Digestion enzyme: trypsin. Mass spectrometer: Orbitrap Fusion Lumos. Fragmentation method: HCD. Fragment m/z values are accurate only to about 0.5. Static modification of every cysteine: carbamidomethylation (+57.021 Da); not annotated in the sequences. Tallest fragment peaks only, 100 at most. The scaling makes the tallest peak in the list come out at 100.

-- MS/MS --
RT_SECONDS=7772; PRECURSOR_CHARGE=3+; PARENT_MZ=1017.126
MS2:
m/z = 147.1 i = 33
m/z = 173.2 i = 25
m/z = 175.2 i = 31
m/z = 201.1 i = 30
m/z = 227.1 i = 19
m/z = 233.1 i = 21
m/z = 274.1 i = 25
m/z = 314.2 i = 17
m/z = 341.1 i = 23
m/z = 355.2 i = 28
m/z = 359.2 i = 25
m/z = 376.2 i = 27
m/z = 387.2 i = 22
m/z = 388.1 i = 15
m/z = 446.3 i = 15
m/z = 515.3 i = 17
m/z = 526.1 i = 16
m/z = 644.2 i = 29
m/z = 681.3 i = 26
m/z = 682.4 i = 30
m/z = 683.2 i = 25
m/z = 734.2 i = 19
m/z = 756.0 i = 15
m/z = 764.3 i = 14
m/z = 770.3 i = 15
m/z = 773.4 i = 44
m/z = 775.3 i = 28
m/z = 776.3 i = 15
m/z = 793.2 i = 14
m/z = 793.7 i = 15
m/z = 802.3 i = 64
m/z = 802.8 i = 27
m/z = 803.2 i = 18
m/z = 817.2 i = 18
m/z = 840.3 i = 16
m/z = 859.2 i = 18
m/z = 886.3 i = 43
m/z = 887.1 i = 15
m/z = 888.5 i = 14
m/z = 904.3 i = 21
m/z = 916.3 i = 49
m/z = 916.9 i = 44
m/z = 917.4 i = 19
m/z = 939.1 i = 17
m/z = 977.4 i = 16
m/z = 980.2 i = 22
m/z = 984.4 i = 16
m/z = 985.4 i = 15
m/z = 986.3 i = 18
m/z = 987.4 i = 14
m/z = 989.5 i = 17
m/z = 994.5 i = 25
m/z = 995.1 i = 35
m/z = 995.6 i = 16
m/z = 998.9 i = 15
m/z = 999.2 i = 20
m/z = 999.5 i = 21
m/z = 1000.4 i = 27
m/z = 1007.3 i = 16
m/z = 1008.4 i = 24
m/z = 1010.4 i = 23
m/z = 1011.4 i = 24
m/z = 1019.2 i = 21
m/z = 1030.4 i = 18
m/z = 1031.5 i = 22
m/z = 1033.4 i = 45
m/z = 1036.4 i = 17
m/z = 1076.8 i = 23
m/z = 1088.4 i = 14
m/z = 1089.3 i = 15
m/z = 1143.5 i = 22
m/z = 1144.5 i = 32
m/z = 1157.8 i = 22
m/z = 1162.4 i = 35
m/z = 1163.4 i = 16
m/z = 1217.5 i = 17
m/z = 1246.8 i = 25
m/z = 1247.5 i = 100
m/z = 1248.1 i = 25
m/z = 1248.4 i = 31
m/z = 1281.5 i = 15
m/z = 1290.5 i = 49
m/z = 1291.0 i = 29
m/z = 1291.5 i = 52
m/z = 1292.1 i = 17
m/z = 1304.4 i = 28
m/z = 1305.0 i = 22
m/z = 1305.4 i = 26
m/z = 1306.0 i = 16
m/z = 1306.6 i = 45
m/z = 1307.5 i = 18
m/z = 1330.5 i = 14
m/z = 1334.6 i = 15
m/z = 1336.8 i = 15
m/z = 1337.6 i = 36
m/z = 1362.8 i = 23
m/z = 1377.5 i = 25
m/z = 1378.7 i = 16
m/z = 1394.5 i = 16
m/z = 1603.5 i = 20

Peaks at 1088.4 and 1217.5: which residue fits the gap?
Measured gap 129.1 versus residue mass 129.0: a match to glutamate (E).

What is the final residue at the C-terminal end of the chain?
It is arginine (R).

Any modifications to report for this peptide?
Yes, it has oxidation on M19.

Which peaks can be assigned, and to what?
y1+ +R (175.2); y2+ +V (274.1); y3+ +L (387.2); y4+ +Q (515.3); y5+ +E (644.2); y6+ +E (773.4); y7+ +L (886.3); y8+ +M(+15.99) (1033.4); y9+ +E (1162.4); y10+ +Q (1290.5); y11+ +S (1377.5); y13+ +PE (1603.5); y13++ (802.3); y15++ +DN (916.9); b2+ +SI (201.1); b3+ +L (314.2); b7+ (775.3); b8+ +E (904.3); b10+ +IA (1088.4); b11+ +E (1217.5); a2+ (173.2); precursor-H2O+++ (1011.4); b7+ 13C (776.3); y7+ 13C (887.1); y9+ 13C (1163.4); y11+ 13C (1378.7)

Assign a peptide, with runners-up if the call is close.
1. SILCGEDEIAEDNPESQEM(+15.99)LEEQLVR: 99%

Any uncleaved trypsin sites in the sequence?
It has none.